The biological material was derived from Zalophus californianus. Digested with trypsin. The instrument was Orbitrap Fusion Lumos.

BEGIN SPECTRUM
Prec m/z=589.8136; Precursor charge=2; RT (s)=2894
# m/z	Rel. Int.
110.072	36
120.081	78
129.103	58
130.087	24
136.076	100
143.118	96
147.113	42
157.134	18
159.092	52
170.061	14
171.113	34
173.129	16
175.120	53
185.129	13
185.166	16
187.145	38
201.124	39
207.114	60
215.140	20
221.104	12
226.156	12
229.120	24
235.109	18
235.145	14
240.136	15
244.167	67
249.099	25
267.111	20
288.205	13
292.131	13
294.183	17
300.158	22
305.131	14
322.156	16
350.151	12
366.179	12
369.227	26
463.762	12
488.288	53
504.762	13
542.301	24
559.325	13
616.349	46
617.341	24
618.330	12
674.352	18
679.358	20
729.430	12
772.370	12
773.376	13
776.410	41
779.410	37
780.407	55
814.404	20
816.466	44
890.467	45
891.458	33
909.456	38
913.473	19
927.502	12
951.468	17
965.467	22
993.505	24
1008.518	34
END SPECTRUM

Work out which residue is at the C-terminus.
It is lysine (K).

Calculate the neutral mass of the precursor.
Result 1177.613 Da; calc: (m/z − 1.00728) × 2.

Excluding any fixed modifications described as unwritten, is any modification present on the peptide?
No, there is none to report.

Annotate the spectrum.
ion	m/z
y1+	147.113
y2+	244.167
y4+	488.288
y5+	559.325
y6+	616.349
y7+	729.430
y8+	816.466
b2+	235.109
y1-H2O+	129.103
y1-NH3+	130.087
y2-H2O+	226.156
y5-NH3+	542.301
y9-NH3+	927.502
y9-H2O++	463.762
a2+	207.114
immonium F	120.081
immonium Y	136.076

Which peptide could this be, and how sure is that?
AYQSLGAPFPK (0.99)

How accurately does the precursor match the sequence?
Error in ppm: -0.4 (calculated m/z 589.8139).

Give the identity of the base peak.
m/z 136.076: immonium Y, the immonium ion of tyrosine.

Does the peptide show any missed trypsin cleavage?
The peptide contains none.